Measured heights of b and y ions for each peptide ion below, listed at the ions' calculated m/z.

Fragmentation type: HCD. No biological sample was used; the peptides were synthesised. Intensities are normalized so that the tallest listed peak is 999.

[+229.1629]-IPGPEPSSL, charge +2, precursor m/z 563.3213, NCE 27
132.102 30 y1
219.134 170 y2
306.166 20 y3
343.254 420 b1
403.219 500 y4
497.328 80 b3
629.314 10 y6
723.424 999 b5
783.388 160 y8
907.509 100 b7
994.541 30 b8

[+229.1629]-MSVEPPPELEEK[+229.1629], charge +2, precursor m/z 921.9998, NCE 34
361.211 190 b1
376.276 210 y1
448.243 230 b2
487.274 40 y6^2+
505.318 130 y2
535.800 130 y7^2+
547.311 300 b3
584.327 180 y8^2+
634.361 90 y3
676.354 999 b4
747.445 110 y4
773.406 140 b5
876.488 20 y5
973.540 150 y6
1070.593 290 y7
1096.555 40 b8
1167.646 779 y8
1209.639 20 b9
1296.688 100 y9
1467.724 30 b11
1482.789 50 y11

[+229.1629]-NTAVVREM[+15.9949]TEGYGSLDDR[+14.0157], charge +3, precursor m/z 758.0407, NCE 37
189.135 649 y1
304.162 999 y2
344.213 90 b1
419.188 30 y3
435.772 80 b6^2+
445.261 60 b2
500.293 40 b7^2+
516.298 110 b3
532.273 20 y4
615.366 190 b4
619.305 40 y5
676.326 100 y6
688.856 30 b10^2+
714.435 100 b5
717.366 50 b11^2+
798.898 20 b12^2+
827.409 20 b13^2+
870.925 20 b14^2+
896.411 150 y8
914.431 20 y16^2+
984.980 70 b16^2+
1025.453 140 y9
1042.494 40 b17^2+
1126.501 40 y10

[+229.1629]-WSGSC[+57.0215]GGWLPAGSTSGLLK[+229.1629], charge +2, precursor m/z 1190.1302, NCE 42
376.276 999 y1
416.250 639 b1
489.360 450 y2
503.282 290 b2
560.303 180 b3
602.444 100 y3
647.335 200 b4
659.465 200 y4
746.497 140 y5
807.366 130 b5
847.545 60 y6
864.387 140 b6
921.409 509 b7
934.577 60 y7
991.599 70 y8
1062.636 20 y9
1107.488 280 b8
1159.688 200 y10
1220.572 90 b9
1272.772 20 y11

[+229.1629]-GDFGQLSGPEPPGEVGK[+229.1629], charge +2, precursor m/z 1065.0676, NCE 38
287.192 80 b1
376.276 210 y1
402.219 649 b2
433.297 509 y2
521.293 80 y8^2+
532.366 310 y3
549.287 150 b3
606.308 200 b4
661.408 70 y4
718.430 120 y5
734.367 649 b5
815.482 320 y6
847.451 310 b6
912.535 999 y7
934.483 220 b7
991.505 180 b8
1041.578 20 y8
1088.557 30 b9
1138.631 50 y9
1195.652 80 y10
1217.600 210 b10
1282.684 60 y11
1314.653 10 b11
1395.768 20 y12

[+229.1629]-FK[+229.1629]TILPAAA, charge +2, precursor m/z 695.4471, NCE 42
161.092 60 y2
232.129 40 y3
329.182 160 y4
377.239 70 b1
442.266 20 y5
474.818 999 b4^2+
531.360 619 b5^2+
579.886 60 b6^2+
615.405 90 b7^2+
734.497 70 b2
835.544 150 b3
948.628 100 b4
1061.712 50 b5